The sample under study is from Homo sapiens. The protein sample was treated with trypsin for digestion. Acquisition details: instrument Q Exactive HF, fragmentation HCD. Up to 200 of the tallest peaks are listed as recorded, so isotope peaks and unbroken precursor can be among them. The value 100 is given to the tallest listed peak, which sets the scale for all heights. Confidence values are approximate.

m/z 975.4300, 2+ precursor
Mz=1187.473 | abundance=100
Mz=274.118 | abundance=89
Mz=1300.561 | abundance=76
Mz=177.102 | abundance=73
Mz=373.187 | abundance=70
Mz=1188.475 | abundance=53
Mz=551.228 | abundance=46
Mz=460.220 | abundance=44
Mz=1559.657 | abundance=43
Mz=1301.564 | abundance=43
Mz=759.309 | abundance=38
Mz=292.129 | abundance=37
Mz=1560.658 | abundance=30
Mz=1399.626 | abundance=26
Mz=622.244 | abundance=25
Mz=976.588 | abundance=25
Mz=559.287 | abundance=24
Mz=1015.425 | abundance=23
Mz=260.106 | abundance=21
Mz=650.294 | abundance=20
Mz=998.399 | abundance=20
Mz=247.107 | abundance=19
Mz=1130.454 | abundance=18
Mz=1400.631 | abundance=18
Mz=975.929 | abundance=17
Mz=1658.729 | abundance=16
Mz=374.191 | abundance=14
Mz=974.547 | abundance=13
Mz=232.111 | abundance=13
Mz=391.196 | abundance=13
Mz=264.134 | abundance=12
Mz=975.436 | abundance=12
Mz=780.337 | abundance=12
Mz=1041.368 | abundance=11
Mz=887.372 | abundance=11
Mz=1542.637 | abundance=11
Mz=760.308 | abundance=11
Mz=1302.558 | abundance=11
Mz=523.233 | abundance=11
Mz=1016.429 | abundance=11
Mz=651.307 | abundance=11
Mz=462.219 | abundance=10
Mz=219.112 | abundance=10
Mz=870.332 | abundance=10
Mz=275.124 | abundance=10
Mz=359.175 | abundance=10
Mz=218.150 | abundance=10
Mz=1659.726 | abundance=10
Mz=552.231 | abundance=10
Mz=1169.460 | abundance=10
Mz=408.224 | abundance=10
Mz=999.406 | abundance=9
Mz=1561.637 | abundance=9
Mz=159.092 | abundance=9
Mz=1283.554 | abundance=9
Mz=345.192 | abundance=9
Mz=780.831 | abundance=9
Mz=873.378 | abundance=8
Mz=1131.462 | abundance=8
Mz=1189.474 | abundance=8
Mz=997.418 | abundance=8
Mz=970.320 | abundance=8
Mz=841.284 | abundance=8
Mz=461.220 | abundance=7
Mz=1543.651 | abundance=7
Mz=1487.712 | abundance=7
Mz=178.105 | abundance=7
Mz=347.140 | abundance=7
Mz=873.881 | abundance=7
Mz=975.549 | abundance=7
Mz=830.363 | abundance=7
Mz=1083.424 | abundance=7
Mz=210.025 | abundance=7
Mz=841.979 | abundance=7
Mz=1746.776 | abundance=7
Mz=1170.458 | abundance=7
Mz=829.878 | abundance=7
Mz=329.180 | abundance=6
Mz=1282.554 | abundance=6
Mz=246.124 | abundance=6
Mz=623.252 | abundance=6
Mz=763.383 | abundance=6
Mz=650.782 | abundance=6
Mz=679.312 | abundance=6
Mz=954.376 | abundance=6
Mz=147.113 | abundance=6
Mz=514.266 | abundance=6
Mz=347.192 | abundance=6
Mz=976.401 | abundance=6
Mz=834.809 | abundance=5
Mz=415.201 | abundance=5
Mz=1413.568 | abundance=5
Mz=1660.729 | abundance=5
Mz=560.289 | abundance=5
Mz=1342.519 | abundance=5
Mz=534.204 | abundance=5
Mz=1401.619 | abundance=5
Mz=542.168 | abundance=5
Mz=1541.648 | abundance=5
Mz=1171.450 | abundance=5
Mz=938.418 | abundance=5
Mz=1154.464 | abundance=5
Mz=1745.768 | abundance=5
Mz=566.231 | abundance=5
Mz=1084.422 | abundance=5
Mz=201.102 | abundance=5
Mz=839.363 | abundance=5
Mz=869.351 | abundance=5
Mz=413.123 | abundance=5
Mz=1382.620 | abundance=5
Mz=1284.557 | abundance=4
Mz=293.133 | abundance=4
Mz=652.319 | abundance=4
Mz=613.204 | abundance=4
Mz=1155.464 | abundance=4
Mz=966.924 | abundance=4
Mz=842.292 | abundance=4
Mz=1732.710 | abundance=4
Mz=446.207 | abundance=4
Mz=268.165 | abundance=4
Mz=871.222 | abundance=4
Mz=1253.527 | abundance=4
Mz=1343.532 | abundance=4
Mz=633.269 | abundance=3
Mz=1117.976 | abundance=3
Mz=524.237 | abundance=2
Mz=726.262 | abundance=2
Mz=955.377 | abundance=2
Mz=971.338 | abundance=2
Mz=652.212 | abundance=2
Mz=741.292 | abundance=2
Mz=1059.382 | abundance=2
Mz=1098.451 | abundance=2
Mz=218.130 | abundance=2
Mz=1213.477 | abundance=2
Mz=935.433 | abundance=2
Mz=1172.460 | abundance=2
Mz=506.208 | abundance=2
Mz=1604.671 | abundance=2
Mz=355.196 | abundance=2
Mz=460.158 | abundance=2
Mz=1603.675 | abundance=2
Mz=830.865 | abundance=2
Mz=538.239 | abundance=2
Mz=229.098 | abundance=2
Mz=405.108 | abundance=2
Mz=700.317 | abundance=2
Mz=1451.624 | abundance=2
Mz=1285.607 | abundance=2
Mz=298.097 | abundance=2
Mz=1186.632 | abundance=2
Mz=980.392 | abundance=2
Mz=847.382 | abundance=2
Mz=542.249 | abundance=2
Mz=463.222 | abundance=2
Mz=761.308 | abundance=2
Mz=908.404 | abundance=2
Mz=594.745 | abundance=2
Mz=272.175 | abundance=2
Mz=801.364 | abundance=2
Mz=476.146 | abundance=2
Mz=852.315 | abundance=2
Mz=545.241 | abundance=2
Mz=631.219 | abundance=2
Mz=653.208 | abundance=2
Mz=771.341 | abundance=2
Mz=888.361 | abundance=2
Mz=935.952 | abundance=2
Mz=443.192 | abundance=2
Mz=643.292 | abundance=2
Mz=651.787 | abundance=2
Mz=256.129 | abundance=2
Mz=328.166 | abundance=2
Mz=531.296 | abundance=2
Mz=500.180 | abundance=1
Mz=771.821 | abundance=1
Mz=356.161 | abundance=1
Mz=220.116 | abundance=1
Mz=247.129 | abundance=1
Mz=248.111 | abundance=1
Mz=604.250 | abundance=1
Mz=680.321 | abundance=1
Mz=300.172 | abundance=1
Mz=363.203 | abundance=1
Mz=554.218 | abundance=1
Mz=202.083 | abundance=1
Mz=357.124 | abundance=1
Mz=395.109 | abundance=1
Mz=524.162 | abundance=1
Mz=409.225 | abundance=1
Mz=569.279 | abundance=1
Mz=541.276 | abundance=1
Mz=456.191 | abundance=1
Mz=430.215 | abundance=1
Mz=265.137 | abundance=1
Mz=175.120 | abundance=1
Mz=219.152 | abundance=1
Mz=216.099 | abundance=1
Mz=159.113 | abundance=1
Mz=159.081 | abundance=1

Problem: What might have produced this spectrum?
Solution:
1. (cam)-FSVC(cam)VLGDQQHC(cam)DEAK (85%)

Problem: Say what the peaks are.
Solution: 147.113 y1+; 177.102 a1+; 178.105 a1+ 13C; 218.150 y2+; 219.152 y2+ 13C; 232.111 internal VC(cam)-CO; 260.106 internal VC(cam); 264.134 a2+; 265.137 a2+ 13C; 274.118 b2-H2O+; 275.124 b2-H2O+ 13C; 292.129 b2+; 293.133 b2+ 13C; 298.097 internal HC(cam); 329.180 y3-H2O+; 347.140 internal SVC(cam); 347.192 y3+; 359.175 internal VC(cam)V; 363.203 a3+; 373.187 b3-H2O+; 374.191 b3-H2O+ 13C; 391.196 b3+; 405.108 internal C(cam)DE; 413.123 internal HC(cam)D; 446.207 internal SVC(cam)V; 462.219 y4+; 463.222 y4+ 13C; 476.146 internal C(cam)DEA; 523.233 a4+; 524.237 a4+ 13C; 542.168 internal HC(cam)DE; 551.228 b4+; 552.231 b4+ 13C; 622.244 y5+; 623.252 y5+ 13C; 650.294 b5+; 650.782 y11++; 700.317 y12++; 741.292 y6-H2O+; 759.309 y6+; 760.308 y6+ 13C; 761.308 y6+ 13C2; 763.383 b6+; 771.821 y13-NH3++; 780.337 y13++; 780.831 y13++ 13C; 869.351 y7-H2O+; 870.332 y7-NH3+; 873.378 y15++; 873.881 y15++ 13C; 887.372 y7+; 935.433 b8+; 966.924 prec-NH3++; 997.418 y8-H2O+; 998.399 y8-NH3+; 999.406 y8-NH3+ 13C; 1015.425 y8+; 1016.429 y8+ 13C; 1130.454 y9+; 1131.462 y9+ 13C; 1169.460 y10-H2O+; 1170.458 y10-H2O+ 13C; 1187.473 y10+; 1188.475 y10+ 13C; 1189.474 y10+ 13C2; 1282.554 y11-H2O+; 1283.554 y11-H2O+ 13C; 1284.557 y11-H2O+ 13C2; 1300.561 y11+; 1301.564 y11+ 13C; 1302.558 y11+ 13C2; 1399.626 y12+; 1400.631 y12+ 13C; 1541.648 y13-H2O+; 1542.637 y13-NH3+; 1543.651 y13-NH3+ 13C; 1559.657 y13+; 1560.658 y13+ 13C; 1603.675 b13+; 1604.671 b13+ 13C; 1658.729 y14+; 1659.726 y14+ 13C; 1660.729 y14+ 13C2; 1732.710 b14+; 1745.768 y15+; 1746.776 y15+ 13C